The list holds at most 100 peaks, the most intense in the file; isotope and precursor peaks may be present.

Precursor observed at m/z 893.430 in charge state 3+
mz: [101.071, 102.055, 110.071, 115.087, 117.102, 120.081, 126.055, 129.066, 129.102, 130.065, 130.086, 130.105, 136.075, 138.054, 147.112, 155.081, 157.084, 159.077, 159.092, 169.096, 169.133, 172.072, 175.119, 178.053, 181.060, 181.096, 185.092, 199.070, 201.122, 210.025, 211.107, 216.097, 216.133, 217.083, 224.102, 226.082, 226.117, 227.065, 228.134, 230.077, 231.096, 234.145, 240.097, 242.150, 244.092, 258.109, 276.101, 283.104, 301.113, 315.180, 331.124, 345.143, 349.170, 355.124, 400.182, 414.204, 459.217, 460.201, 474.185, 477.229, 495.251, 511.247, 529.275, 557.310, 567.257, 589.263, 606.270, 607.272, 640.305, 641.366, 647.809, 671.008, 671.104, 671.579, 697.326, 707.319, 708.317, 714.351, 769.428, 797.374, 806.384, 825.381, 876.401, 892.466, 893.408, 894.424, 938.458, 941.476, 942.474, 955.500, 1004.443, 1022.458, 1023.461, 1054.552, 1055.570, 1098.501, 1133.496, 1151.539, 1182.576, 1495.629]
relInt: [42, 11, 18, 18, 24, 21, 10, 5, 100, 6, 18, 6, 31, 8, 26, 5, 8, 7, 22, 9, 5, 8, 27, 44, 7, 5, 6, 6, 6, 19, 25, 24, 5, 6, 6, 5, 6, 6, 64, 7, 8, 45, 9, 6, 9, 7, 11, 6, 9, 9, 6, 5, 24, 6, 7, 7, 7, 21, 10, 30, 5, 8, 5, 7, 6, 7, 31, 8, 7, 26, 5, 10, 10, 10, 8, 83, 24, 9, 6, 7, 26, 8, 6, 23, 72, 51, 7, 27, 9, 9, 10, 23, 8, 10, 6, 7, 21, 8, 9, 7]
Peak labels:
101.071: immonium Q
102.055: immonium E
129.102: y1-H2O
130.086: y1-NH3
130.105: y1-H2O 13C
147.112: y1
159.092: immonium W
172.072: internal GN
199.070: internal ES-H2O
201.122: internal VT
211.107: b2-NH3
216.097: internal QS
216.133: y2-H2O
217.083: internal ES
228.134: b2
230.077: internal DN
231.096: internal TE
234.145: y2
240.097: internal QE-H2O
242.150: internal LQ
244.092: internal QD
258.109: internal QE
301.113: internal DNA
315.180: internal WK
331.124: internal QDS
349.170: y3
400.182: internal VDNA
414.204: b3
459.217: y4-H2O
460.201: y4-NH3
477.229: y4
529.275: internal WKVD
567.257: y10-NH3²⁺
606.270: y5
607.272: y5 13C
641.366: b5
707.319: y6
708.317: y6 13C
806.384: y7
876.401: y8-NH3
941.476: b8
942.474: b8 13C
1004.443: y9-H2O
1022.458: y9
1023.461: y9 13C
1054.552: b9
1133.496: y10-NH3
1495.629: y14
Candidates:
1) VQWKVDNALQSGNSQESVTEQDSK selected as M+1: 0.90
Modifications: none
Molecular formula: C111H177N33O44

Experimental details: Organism of origin: Homo sapiens. Experimental condition: material: peripheral blood mononuclear cells; treatment: inflammatory stimulation plus dexamethasone; extract: cytoplasmic proteins. Digestion was done with trypsin. These are HCD spectra.